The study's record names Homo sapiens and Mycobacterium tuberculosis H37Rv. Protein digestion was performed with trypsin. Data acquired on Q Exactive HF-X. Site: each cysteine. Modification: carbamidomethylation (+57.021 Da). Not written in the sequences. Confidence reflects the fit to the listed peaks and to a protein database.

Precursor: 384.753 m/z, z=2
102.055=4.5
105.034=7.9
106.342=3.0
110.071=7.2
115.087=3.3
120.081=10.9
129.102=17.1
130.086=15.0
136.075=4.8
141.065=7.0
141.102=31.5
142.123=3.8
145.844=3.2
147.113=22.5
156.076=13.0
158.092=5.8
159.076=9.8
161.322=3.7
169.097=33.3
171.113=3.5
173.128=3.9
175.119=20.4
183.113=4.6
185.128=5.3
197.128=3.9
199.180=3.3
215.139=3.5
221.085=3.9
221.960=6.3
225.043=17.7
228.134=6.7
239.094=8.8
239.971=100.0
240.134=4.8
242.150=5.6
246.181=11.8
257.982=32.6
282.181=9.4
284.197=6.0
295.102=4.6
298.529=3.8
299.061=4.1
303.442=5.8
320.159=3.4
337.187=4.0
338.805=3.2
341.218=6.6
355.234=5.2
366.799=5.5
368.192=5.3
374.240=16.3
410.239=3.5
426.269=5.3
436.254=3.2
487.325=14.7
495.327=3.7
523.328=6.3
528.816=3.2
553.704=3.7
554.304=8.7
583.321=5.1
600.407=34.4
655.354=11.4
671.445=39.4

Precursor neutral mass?
Take the m/z, subtract 1.00728, multiply what remains by 2, and you get 767.491 Da.

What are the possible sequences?
PALLGAVK [confident]

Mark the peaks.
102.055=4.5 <unassigned>
105.034=7.9 <unassigned>
106.342=3.0 <unassigned>
110.071=7.2 <unassigned>
115.087=3.3 <unassigned>
120.081=10.9 <unassigned>
129.102=17.1 <y1-H2O>
130.086=15.0 <y1-NH3>
136.075=4.8 <unassigned>
141.065=7.0 <unassigned>
141.102=31.5 <a2>
142.123=3.8 <unassigned>
145.844=3.2 <unassigned>
147.113=22.5 <y1>
156.076=13.0 <unassigned>
158.092=5.8 <unassigned>
159.076=9.8 <unassigned>
161.322=3.7 <unassigned>
169.097=33.3 <b2>
171.113=3.5 <unassigned>
173.128=3.9 <unassigned>
175.119=20.4 <unassigned>
183.113=4.6 <unassigned>
185.128=5.3 <unassigned>
197.128=3.9 <unassigned>
199.180=3.3 <unassigned>
215.139=3.5 <unassigned>
221.085=3.9 <unassigned>
221.960=6.3 <unassigned>
225.043=17.7 <unassigned>
228.134=6.7 <int. GAV>
239.094=8.8 <unassigned>
239.971=100.0 <unassigned>
240.134=4.8 <unassigned>
242.150=5.6 <int. LGA>
246.181=11.8 <y2>
257.982=32.6 <unassigned>
282.181=9.4 <b3>
284.197=6.0 <int. LLG>
295.102=4.6 <unassigned>
298.529=3.8 <unassigned>
299.061=4.1 <unassigned>
303.442=5.8 <unassigned>
320.159=3.4 <unassigned>
337.187=4.0 <unassigned>
338.805=3.2 <unassigned>
341.218=6.6 <int. LGAV>
355.234=5.2 <int. ALLG>
366.799=5.5 <unassigned>
368.192=5.3 <unassigned>
374.240=16.3 <y4>
410.239=3.5 <unassigned>
426.269=5.3 <unassigned>
436.254=3.2 <unassigned>
487.325=14.7 <y5>
495.327=3.7 <a6>
523.328=6.3 <b6>
528.816=3.2 <unassigned>
553.704=3.7 <unassigned>
554.304=8.7 <unassigned>
583.321=5.1 <unassigned>
600.407=34.4 <y6>
655.354=11.4 <unassigned>
671.445=39.4 <y7>

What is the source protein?
Polyketide synthase Pks13 (pks13, I6X8D2, Mycobacterium tuberculosis), residues 451 to 458.

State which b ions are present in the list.
b2, b3 and b6.

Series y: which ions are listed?
y1, y2, y4, y5, y6 and y7.

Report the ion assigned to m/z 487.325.
The m/z 487.325 peak is y5, meaning the last 5 residues (LGAVK), charge 1+.